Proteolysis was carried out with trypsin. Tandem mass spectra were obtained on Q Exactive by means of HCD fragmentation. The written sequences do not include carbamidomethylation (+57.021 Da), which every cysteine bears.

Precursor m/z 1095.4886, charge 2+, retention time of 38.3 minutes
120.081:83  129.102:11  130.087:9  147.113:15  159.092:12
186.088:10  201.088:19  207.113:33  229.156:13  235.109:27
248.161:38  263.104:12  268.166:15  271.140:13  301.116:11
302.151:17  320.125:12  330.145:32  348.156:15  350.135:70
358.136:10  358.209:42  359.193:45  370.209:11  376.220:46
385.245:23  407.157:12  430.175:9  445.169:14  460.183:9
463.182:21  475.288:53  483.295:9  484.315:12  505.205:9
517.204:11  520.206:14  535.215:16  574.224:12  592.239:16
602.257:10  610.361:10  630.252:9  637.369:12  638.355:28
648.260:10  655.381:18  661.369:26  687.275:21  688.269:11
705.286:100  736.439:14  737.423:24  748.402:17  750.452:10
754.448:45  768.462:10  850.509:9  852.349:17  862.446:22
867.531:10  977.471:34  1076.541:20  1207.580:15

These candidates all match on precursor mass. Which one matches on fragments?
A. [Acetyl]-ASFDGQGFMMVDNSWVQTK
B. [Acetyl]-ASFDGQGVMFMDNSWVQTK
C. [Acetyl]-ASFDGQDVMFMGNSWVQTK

A

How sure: 0.99
Fragment annotation: 705.286 [b7], 120.081 [immonium F], 350.135 [SFD internal], 475.288 [y4], 376.220 [y3], 359.193 [y3-NH3], 358.209 [y3-H2O], 248.161 [y2], 977.471 [y8], 207.113 [SF-CO internal], 330.145 [b3-H2O], 235.109 [SF internal], 661.369 [y5], 862.446 [y7], 463.182 [b4], 687.275 [b7-H2O], 1076.541 [y9], 201.088 [b2], 852.349 [b8], 748.402 [y6], 348.156 [b3], 147.113 [y1], 1207.580 [y10], 445.169 [b4-H2O], 520.206 [b5], 159.092 [immonium W], 263.104 [FD internal], 320.125 [FDG internal], 407.157 [SFDG internal], 301.116 [DGQ internal], 129.102 [y1-H2O], 358.136 [DGQG internal], 186.088 [GQ internal], 648.260 [b6], 130.087 [y1-NH3], 630.252 [b6-H2O]